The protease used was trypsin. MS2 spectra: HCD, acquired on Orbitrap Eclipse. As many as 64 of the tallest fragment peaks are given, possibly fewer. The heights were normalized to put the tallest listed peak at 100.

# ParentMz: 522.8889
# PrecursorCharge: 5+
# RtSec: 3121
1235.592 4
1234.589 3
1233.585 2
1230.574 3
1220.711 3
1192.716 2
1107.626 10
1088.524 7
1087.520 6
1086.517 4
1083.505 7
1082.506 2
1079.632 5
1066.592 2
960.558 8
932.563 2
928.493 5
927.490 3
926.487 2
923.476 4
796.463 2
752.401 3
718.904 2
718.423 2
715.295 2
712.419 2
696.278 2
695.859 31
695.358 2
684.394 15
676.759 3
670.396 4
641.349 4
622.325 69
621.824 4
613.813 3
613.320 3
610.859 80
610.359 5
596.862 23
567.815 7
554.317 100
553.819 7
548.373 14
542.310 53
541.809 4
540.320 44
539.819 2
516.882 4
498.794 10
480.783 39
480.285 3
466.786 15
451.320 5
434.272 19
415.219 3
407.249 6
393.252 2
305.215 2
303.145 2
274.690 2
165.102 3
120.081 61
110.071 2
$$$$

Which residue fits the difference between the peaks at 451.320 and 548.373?
Spacing 97.053 -> proline (P), residue mass 97.053.

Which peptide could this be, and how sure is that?
1. [TMTpro]-RPPSAFFLFC[Carbamidomethyl]SEYRPK[TMTpro]	very strong

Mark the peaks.
451.320,y1
548.373,y2
274.690,y2++
434.272,y4++
498.794,y5++
542.310,y6++
622.325,y7++
415.219,y7+++
695.859,y8++
752.401,y9++
407.249,b5++
960.558,b6
480.783,b6++
1107.626,b7
554.317,b7++
1220.711,b8
610.859,b8++
684.394,b9++
1066.592,y6-NH3
613.320,y7-H2O++
613.813,y7-NH3++
796.463,b5-NH3
932.563,a6
1079.632,a7
1192.716,a8
120.081,imm(F)
305.215,tag ion

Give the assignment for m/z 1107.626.
m/z 1107.626 represents b7, namely the first 7 residues (RPPSAFF), charge 1+.

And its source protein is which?
High mobility group protein B1 (Hmgb1, P63158), residues 97 to 112.

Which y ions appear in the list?
y1, y2, y4, y5, y6, y7, y8 and y9.